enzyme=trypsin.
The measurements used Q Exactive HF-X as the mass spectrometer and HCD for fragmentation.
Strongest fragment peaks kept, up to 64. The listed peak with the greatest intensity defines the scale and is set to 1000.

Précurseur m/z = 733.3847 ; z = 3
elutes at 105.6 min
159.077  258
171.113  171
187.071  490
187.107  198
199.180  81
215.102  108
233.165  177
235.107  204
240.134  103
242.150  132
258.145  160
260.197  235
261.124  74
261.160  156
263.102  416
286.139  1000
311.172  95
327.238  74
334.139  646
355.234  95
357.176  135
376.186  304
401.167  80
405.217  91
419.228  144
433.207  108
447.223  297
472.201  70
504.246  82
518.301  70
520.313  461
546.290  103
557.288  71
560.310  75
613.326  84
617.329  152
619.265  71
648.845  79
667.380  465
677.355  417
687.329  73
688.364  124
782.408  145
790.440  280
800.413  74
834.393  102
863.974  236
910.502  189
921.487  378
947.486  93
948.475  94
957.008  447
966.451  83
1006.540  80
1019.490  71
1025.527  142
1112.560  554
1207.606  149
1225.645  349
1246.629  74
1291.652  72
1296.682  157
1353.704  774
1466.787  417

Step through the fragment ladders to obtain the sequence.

The neutral mass of the precursor (m/z 733.3847, 3+) is 2197.132 Da.

y-ion series, C-terminus onward, starting at 19.018 (water plus a proton):
y2 260.197: +241.179 = maybe K + L/I; order not shown
y4 520.313: +260.116 = maybe L/I + M(+15.99), or P + Y; order not shown
y5 667.380: +147.067 = F
y6 782.408: +115.028 = D
y7 910.502: +128.094 = K
y8 1025.527: +115.025 = D
y9 1112.560: +87.033 = S
y10 1225.645: +113.085 = L/I
y11 1296.682: +71.037 = A
y12 1353.704: +57.022 = G
y13 1466.787: +113.083 = L/I
Subtract the last y ion from the whole peptide (MH+): 731.35 = residues not identified by this step

b ladder (N-terminus first), start = proton (1.007):
b(n) 187.071: +186.064 = maybe W, or A + D, or E + G; order not shown
b(n) 286.139: +99.068 = V
b(n) 357.176: +71.037 = A
b(n) 472.201: +115.025 = D
b(n) 619.265: +147.064 = F

From b 619.265, y 1466.787 and the neutral mass: 113.09 = L/I

From these steps alone: <gap 186.064>VADFLLGALSDKDF<gap 260.116><gap 241.179>. L is written for L/I.

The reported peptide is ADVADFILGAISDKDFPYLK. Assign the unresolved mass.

186.064 Da is AD, whose residues add up to 186.064.
260.116 Da is PY, whose residues add up to 260.116.
241.179 Da is LK, whose residues add up to 241.179.
Calculated mass 2197.131 Da; observed 2197.132 Da.

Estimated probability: 99%
Peak assignments: [(260.197, "y2"), (520.313, "y4"), (667.380, "y5"), (782.408, "y6"), (910.502, "y7"), (1025.527, "y8"), (1112.560, "y9"), (1225.645, "y10"), (613.326, "y10++"), (1296.682, "y11"), (648.845, "y11++"), (1353.704, "y12"), (677.355, "y12++"), (1466.787, "y13"), (790.440, "y14++"), (863.974, "y15++"), (921.487, "y16++"), (957.008, "y17++"), (1006.540, "y18++"), (187.071, "b2"), (286.139, "b3"), (357.176, "b4"), (472.201, "b5"), (619.265, "b6"), (159.077, "a2"), (258.145, "a3"), (171.113, "internal-VA"), (187.107, "internal-DV-CO"), (215.102, "internal-DV"), (233.165, "internal-FI-CO"), (235.107, "internal-DF-CO"), (242.150, "internal-LGA"), (261.124, "internal-PY"), (261.160, "internal-FI"), (263.102, "internal-DF"), (334.139, "internal-ADF"), (355.234, "internal-ILGA"), (376.186, "internal-DFI"), (401.167, "internal-DVAD"), (433.207, "internal-VADF"), (447.223, "internal-ADFI")]